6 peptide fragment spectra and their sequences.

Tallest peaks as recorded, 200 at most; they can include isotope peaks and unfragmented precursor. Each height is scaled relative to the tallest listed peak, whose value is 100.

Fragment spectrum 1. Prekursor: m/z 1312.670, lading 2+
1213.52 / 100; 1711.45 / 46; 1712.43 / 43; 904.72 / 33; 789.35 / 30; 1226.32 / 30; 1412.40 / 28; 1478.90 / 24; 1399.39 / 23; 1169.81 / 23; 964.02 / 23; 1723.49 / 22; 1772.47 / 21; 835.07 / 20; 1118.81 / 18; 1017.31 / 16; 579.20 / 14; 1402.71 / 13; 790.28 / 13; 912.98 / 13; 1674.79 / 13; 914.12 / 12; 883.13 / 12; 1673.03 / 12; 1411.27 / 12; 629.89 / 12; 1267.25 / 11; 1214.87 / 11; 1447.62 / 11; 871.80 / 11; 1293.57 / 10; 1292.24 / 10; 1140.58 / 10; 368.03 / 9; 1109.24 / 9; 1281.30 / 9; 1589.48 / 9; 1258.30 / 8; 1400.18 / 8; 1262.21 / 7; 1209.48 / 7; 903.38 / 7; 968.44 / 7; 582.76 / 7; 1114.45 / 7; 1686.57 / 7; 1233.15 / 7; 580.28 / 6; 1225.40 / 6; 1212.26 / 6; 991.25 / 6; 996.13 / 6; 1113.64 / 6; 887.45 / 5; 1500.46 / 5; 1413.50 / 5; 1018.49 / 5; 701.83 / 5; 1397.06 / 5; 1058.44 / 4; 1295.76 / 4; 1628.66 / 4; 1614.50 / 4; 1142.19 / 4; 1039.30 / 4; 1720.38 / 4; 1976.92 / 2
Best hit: DAVILGSQEPSQWPVIDPLPSYGR, probability 90%
Explained intensity: 39%
Cleavages seen: 9 of 23
Explained peaks: y5 = 579.20 | y7 +PL = 789.35 | y9 +ID = 1017.31 | y11 +PV = 1213.52 | y12 +W = 1399.39 | y14 +SQ = 1614.50 | y15 +P = 1711.45 | y20^2 = 1113.64 | y21^2 +I = 1169.81 | b12 = 1225.40 | b13 +W = 1411.27 | b15-18 = 1589.48 | y5 13C = 580.28 | y7 13C = 790.28 | y9 13C = 1018.49 | y15 13C = 1712.43

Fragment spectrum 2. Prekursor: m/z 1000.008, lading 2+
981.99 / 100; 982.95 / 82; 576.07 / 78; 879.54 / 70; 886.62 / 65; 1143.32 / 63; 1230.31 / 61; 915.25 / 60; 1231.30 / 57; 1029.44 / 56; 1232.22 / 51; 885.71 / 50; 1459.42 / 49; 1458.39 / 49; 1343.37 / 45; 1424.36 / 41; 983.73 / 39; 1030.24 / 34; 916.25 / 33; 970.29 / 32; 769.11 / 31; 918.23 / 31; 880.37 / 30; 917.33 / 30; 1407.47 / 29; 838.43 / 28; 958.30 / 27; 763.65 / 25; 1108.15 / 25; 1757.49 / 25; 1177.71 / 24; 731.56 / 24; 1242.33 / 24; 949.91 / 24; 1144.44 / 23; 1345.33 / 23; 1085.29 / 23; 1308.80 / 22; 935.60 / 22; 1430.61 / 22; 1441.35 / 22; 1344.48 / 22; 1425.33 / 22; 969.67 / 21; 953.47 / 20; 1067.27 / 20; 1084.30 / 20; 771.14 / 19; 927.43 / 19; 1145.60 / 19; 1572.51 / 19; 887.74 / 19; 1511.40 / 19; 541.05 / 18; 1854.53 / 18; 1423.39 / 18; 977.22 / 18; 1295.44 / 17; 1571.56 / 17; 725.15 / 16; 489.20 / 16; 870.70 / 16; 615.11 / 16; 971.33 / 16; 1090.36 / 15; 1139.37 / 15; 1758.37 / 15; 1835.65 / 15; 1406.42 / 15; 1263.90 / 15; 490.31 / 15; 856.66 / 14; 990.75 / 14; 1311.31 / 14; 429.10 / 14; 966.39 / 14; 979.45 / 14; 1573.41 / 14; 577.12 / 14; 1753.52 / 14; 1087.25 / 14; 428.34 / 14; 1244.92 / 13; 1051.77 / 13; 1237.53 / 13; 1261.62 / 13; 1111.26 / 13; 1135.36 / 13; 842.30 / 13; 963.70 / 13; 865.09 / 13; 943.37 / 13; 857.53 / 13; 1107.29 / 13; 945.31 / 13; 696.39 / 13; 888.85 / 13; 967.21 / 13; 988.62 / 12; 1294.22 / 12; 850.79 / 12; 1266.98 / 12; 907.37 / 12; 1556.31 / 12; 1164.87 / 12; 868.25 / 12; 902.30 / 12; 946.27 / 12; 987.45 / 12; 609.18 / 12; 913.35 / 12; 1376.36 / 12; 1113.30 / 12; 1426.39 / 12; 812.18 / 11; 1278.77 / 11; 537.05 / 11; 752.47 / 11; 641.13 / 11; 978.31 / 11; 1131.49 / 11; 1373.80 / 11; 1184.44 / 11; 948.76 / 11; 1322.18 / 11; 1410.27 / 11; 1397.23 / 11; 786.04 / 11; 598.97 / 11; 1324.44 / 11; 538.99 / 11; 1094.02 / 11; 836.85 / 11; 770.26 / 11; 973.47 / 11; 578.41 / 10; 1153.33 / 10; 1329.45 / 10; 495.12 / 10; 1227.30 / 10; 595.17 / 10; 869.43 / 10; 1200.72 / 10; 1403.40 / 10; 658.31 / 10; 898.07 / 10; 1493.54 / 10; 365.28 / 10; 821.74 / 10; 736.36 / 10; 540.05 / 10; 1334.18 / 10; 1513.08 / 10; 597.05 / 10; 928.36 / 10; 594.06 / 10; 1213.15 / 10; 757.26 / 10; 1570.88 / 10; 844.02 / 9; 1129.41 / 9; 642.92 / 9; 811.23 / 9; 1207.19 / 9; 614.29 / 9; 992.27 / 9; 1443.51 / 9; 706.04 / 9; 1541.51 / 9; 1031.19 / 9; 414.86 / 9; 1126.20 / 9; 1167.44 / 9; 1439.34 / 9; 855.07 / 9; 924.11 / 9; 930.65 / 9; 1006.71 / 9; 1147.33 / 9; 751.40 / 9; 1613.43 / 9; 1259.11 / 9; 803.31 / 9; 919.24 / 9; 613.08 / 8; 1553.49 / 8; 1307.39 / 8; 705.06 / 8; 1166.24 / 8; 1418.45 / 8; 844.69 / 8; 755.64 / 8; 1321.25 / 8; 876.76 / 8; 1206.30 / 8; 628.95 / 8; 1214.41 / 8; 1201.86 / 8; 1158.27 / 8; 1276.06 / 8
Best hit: LQWLDLSNNPLESGDAVK, probability 99%
Explained intensity: 28%
Cleavages seen: 12 of 17
Explained peaks: y5 = 489.20 | y6 +S = 576.07 | y7 +E = 705.06 | y9 +PL = 915.25 | y10 +N = 1029.44 | y11 +N = 1143.32 | y12 +S = 1230.31 | y13 +L = 1343.37 | y14 +D = 1458.39 | y15 +L = 1571.56 | y16^2 +W = 879.54 | b4 = 541.05 | b6 +DL = 769.11 | b8 +SN = 970.29 | b9 +N = 1084.30 | b12 +PLE = 1423.39 | b16 = 1753.52 | b9-17 = 1067.27 | b13-17 = 1493.54 | b17-17 = 1835.65 | precursor-18^2 = 990.75 | y6 13C = 577.12 | b6 13C = 770.26 | y9 13C = 916.25 | b8 13C = 971.33 | y10 13C = 1030.24 | y11 13C = 1144.44 | y12 13C = 1231.30 | y13 13C = 1344.48 | y14 13C = 1459.42 | y15 13C = 1572.51

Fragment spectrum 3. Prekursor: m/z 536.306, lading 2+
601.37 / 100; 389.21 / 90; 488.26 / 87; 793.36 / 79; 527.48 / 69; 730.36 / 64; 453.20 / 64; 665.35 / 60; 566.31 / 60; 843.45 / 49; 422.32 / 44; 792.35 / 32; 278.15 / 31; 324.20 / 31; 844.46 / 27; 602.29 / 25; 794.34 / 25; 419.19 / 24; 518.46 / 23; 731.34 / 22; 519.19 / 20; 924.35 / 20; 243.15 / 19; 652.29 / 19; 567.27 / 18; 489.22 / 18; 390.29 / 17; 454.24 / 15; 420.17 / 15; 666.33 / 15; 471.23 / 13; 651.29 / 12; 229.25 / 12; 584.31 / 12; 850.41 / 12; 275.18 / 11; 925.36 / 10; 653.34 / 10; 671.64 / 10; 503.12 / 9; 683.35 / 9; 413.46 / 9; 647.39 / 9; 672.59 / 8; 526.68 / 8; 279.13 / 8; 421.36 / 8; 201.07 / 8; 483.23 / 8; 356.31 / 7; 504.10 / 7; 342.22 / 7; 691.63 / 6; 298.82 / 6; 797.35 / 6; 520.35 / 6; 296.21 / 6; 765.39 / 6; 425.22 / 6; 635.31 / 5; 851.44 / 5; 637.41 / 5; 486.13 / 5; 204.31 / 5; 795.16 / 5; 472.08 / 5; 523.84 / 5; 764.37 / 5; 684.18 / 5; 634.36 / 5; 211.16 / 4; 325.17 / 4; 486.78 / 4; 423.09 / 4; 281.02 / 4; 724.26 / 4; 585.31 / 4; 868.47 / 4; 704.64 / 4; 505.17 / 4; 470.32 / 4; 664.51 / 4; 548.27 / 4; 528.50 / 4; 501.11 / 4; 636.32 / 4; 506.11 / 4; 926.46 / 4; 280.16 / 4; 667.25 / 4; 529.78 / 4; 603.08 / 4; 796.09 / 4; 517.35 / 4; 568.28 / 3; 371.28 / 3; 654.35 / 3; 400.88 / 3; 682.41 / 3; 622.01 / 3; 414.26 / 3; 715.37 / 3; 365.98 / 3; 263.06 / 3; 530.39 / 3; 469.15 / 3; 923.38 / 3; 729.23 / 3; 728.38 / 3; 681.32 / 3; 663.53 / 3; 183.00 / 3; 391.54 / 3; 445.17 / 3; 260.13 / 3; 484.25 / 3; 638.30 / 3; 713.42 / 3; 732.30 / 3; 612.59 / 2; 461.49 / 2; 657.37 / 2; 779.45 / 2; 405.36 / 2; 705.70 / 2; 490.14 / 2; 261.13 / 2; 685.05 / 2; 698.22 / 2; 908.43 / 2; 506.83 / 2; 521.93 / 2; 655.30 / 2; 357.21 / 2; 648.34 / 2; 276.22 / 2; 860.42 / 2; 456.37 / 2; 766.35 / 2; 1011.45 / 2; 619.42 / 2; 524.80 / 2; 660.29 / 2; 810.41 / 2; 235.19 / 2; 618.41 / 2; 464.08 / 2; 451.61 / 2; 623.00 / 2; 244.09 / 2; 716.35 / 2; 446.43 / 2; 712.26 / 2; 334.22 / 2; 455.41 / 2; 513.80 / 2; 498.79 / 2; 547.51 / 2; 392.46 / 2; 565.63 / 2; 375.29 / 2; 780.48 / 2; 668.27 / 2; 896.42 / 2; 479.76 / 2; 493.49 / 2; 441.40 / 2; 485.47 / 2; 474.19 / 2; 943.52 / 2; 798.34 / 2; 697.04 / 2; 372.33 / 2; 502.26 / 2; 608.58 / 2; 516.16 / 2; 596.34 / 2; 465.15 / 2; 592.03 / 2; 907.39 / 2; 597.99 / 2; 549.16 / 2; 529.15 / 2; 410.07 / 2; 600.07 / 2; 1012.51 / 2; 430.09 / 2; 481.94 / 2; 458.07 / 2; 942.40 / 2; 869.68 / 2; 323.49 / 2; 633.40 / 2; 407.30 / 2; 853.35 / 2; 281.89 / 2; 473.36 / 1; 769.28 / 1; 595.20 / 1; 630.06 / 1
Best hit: EVLELVNAGK, probability 99%
Explained intensity: 55%
Cleavages seen: 7 of 9
Explained peaks: y3 +AGK = 275.18 | y4 +N = 389.21 | y5 +V = 488.26 | y6 +L = 601.37 | y7 +E = 730.36 | y8 +L = 843.45 | y8^2 = 422.32 | b2 +EV = 229.25 | b3 +L = 342.22 | b4 +E = 471.23 | b5 +L = 584.31 | b6 +V = 683.35 | b7 +N = 797.35 | b8 +A = 868.47 | b2-18 = 211.16 | b3-18 = 324.20 | b4-18 = 453.20 | b5-18 = 566.31 | b6-18 = 665.35 | b7-18 = 779.45 | b8-18 = 850.41 | b9-17 = 908.43 | a2 = 201.07 | precursor-18^2 = 527.48 | y4 13C = 390.29 | b4-18 13C = 454.24 | b4 13C = 472.08 | y5 13C = 489.22 | b5-18 13C = 567.27 | b5 13C = 585.31 | y6 13C = 602.29 | b6-18 13C = 666.33 | b6 13C = 684.18 | y7 13C = 731.34 | b7 13C = 798.34 | y8 13C = 844.46

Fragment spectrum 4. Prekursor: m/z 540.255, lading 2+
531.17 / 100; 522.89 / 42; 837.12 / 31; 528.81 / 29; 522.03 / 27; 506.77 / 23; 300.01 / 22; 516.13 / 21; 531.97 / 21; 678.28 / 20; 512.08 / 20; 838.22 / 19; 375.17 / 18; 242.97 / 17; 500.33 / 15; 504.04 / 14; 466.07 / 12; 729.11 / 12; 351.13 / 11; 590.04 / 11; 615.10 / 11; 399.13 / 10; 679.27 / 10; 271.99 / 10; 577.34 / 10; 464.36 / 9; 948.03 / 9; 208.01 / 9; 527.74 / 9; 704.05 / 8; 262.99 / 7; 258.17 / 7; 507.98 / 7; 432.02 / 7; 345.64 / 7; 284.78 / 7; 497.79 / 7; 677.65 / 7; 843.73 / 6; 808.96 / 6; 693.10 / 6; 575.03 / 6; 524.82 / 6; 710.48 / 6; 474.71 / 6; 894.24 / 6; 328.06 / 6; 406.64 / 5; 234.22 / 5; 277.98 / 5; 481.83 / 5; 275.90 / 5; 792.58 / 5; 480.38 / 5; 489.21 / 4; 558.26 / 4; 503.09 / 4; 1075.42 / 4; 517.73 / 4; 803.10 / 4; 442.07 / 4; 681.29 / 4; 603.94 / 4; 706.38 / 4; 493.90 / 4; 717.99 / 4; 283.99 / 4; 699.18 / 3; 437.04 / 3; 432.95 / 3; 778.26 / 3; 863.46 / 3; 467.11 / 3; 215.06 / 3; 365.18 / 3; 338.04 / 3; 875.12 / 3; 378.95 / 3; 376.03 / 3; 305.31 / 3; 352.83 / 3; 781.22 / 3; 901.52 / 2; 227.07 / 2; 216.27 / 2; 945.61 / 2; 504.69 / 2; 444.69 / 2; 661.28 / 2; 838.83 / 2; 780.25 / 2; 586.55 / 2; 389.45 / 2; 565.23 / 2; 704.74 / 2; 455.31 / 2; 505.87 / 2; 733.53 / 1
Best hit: LEGTNVDM[+15.9949]GK, probability 98%
Explained intensity: 28%
Cleavages seen: 4 of 9
Explained peaks: y3 +M[+15.9949]GK = 351.13 | y4 +D = 466.07 | y7 +TNV = 780.25 | y8 +G = 837.12 | b2 +LE = 242.97 | b3 +G = 300.01 | b7 = 729.11 | a2 = 215.06 | a3 = 271.99 | precursor-18^2 = 531.17 | y4 13C = 467.11 | y8 13C = 838.22

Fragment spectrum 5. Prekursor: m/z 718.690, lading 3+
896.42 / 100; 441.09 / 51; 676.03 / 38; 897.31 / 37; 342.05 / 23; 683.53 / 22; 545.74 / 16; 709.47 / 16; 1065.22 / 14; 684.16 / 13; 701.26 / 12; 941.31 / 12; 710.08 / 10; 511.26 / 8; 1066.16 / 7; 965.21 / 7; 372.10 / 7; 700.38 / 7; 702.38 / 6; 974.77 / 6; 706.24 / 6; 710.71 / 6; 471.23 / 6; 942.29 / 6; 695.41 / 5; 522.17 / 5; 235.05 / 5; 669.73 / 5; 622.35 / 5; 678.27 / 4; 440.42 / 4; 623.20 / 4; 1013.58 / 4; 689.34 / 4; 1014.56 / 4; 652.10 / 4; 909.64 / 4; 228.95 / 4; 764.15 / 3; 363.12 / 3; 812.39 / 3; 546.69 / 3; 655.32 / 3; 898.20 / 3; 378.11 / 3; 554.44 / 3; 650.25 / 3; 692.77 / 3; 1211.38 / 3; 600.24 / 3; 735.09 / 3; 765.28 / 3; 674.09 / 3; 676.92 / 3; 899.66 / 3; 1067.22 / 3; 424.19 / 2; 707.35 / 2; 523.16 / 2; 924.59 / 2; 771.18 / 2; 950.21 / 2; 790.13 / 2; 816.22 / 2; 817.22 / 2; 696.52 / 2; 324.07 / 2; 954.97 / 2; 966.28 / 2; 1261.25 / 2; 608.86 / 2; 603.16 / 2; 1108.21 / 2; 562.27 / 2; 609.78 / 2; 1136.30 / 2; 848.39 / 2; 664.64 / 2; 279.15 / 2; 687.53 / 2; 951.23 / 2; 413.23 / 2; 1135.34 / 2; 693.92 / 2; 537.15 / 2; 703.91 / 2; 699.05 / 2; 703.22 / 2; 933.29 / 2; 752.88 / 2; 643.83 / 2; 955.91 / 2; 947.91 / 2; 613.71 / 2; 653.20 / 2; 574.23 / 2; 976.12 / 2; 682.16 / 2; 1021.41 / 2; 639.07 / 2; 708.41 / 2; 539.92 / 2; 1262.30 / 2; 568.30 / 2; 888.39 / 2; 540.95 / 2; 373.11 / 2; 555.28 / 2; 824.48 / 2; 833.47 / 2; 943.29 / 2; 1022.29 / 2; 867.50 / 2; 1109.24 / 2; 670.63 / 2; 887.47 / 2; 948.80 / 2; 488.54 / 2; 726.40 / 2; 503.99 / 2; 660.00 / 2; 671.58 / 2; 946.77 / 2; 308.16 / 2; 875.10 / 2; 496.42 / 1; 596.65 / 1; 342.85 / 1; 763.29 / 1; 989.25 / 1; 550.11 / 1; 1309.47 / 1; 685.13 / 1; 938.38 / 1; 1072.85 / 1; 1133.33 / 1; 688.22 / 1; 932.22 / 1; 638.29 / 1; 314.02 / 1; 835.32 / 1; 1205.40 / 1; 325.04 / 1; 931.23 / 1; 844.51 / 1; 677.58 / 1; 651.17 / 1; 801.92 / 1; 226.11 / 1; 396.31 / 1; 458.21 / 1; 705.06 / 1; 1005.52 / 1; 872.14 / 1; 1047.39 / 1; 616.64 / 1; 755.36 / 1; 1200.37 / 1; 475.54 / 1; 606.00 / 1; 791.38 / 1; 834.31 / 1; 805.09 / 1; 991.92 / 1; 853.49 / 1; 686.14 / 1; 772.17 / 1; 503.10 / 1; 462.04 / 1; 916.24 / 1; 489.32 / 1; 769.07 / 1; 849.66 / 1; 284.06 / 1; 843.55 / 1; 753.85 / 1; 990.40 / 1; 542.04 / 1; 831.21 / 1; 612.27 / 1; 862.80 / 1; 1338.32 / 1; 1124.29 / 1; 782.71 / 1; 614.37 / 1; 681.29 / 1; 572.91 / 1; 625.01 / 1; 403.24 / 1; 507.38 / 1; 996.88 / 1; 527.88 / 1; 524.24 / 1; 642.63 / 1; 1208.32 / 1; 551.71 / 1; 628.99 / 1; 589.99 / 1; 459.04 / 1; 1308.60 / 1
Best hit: GAPHPASVVMADAWNKPYSR, probability 99%
Explained intensity: 29%
Cleavages seen: 6 of 19
Explained peaks: y4 = 522.17 | y5 +K = 650.25 | y8^2 +AWN = 511.26 | y14^2 = 812.39 | y16^2 +PA = 896.42 | y18^2 +PH = 1013.58 | y18^3 = 676.03 | b4 = 363.12 | y11-18^3 = 441.09 | b7-18 = 600.24 | y4 13C = 523.16 | y5 13C = 651.17

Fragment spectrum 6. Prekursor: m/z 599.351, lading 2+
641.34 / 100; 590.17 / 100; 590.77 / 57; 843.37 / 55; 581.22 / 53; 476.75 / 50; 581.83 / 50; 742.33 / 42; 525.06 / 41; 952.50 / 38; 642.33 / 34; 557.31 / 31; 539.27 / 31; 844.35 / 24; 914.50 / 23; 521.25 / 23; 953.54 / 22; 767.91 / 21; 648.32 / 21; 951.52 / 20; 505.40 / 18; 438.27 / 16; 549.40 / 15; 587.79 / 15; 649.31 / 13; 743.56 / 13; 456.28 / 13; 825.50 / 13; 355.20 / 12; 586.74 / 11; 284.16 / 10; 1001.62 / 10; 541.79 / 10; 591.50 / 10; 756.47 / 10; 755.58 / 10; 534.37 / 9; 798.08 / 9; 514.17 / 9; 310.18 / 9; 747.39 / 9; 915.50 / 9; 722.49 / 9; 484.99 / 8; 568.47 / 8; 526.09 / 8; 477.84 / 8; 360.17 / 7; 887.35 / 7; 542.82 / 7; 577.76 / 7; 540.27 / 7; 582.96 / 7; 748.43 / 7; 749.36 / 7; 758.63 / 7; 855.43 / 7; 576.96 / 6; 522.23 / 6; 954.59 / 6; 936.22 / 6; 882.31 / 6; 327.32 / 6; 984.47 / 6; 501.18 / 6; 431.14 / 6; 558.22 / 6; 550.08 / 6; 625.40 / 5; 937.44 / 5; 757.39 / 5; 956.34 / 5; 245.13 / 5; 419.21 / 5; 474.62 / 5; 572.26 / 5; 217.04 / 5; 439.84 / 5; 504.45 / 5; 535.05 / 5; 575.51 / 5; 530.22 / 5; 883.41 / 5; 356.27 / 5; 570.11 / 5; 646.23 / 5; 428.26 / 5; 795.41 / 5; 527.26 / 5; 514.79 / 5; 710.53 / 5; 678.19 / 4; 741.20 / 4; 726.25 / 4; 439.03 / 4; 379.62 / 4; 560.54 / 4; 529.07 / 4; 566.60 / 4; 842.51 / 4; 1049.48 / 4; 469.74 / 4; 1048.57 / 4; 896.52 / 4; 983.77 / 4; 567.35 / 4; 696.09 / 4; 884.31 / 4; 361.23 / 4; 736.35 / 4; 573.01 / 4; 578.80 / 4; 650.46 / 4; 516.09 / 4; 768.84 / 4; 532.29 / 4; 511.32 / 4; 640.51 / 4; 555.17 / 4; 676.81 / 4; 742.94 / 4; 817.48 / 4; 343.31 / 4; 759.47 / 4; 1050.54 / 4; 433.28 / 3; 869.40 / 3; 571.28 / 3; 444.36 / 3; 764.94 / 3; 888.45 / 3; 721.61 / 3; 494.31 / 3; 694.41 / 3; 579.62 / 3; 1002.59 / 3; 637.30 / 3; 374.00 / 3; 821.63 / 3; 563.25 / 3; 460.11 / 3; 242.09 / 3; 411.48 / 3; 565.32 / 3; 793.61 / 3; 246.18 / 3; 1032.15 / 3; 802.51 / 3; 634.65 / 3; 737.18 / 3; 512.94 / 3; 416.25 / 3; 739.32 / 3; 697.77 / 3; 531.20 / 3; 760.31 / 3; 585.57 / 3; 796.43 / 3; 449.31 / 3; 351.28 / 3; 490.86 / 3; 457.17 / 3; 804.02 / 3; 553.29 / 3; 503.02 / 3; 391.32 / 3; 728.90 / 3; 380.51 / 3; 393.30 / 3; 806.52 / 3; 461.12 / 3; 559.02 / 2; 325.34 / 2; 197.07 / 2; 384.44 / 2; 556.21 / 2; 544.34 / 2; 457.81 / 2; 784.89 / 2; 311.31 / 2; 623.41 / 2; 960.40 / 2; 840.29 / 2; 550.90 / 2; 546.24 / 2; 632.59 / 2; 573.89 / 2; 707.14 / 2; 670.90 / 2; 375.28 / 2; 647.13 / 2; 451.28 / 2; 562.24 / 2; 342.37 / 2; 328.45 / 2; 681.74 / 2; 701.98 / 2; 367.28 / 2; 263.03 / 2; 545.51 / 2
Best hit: LGLATTPLANAR, probability 99%
Explained intensity: 36%
Cleavages seen: 8 of 11
Explained peaks: y3 +NAR = 360.17 | y5 +LA = 544.34 | y6 +P = 641.34 | y7 +T = 742.33 | y8 +T = 843.37 | y9 +A = 914.50 | y10^2 +L = 514.17 | b3 +LGL = 284.16 | b4 +A = 355.20 | b5 +T = 456.28 | b6 +T = 557.31 | b10 = 952.50 | y10-18^2 = 505.40 | b5-18 = 438.27 | b6-18 = 539.27 | a5 = 428.26 | precursor-18^2 = 590.17 | b5 13C = 457.17 | b6-18 13C = 540.27 | b6 13C = 558.22 | y6 13C = 642.33 | y8 13C = 844.35 | y9 13C = 915.50 | b10 13C = 953.54

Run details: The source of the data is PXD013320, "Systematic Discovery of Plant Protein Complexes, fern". The analysed material came from Ceratopteris richardii. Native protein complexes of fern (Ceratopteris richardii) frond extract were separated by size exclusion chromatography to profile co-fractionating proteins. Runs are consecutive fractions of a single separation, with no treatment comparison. Proteolytic enzyme: trypsin. The mass spectrometer used for acquisition was Orbitrap Fusion. Low-resolution MS/MS; allow 0.5 m/z on fragment masses.